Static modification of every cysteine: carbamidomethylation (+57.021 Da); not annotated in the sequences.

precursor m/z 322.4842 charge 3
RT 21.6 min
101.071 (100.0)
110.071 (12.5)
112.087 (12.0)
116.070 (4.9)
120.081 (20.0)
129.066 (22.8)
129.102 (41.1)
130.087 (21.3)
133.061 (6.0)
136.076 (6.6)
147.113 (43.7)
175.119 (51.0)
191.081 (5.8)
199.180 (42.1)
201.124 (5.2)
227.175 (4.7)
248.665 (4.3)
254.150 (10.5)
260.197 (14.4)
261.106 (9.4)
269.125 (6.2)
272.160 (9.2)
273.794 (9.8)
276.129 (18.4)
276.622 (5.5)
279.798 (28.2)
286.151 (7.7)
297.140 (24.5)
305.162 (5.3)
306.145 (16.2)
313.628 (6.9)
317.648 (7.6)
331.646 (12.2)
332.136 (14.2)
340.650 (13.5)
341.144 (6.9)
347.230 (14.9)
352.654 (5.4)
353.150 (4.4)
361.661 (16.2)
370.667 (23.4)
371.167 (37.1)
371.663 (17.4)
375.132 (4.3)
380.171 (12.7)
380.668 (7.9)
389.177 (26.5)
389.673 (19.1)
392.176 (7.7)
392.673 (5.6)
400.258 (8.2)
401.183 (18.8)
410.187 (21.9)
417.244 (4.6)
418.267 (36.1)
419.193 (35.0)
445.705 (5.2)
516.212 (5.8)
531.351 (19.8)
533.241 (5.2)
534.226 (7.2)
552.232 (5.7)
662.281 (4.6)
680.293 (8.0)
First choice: GAPEGVLER with a calcium ion in place of two protons (+37.947 Da); the site is not settled 90%
Peak annotations: y1 = 175.119, y3 = 417.244, y6(2+) = 370.667, y7(2+) = 419.193, y7(3+) = 279.798, b2 = 129.066, b7 = 662.281, y2-H2O = 286.151, y6-H2O(2+) = 361.661, y7-H2O(2+) = 410.187, y8-H2O(2+) = 445.705, a2 = 101.071, PE(ca)GVL internal = 534.226, immonium R-NH3 = 112.087

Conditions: Protein cleavage by trypsin. Instrument: Q Exactive Plus; fragmentation: HCD.